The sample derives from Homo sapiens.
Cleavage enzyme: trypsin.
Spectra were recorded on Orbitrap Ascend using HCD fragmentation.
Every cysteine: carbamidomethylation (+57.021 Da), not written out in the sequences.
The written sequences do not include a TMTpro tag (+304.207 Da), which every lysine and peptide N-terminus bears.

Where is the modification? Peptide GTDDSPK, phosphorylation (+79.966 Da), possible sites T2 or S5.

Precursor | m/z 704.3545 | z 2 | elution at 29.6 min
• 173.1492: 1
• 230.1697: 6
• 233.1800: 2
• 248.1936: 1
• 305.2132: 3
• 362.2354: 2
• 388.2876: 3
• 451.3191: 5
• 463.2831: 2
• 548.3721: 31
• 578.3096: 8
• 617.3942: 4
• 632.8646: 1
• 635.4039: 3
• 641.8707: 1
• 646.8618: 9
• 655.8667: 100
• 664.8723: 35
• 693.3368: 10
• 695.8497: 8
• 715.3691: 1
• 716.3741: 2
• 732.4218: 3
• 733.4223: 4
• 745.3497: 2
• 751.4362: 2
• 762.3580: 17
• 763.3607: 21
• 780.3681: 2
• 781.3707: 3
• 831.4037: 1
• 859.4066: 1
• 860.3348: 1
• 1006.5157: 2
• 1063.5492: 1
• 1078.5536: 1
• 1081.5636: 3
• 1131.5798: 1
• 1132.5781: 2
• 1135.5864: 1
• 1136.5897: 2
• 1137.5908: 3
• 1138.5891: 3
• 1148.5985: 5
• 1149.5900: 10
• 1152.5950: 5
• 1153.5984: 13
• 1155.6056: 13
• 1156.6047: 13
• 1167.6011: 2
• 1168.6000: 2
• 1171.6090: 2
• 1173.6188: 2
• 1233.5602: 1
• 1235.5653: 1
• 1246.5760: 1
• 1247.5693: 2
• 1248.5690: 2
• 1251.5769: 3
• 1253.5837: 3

The position is S5, as in GTDDS[Phospho]PK. A modification at S5 accounts for b2 at 463.2831, b3 at 578.3096 and b4 at 693.3368, whereas one at T2 does not.

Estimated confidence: 0.99
Peak identities: 305.2132 [intact tag]; 362.2354 [b1]; 451.3191 [y1]; 463.2831 [b2]; 548.3721 [y2]; 578.3096 [b3]; 617.3942 [y3-H3PO4]; 693.3368 [b4]; 715.3691 [y3]; 732.4218 [y4-H3PO4]; 762.3580 [b5-H3PO4]; 859.4066 [b6-H3PO4]; 860.3348 [b5]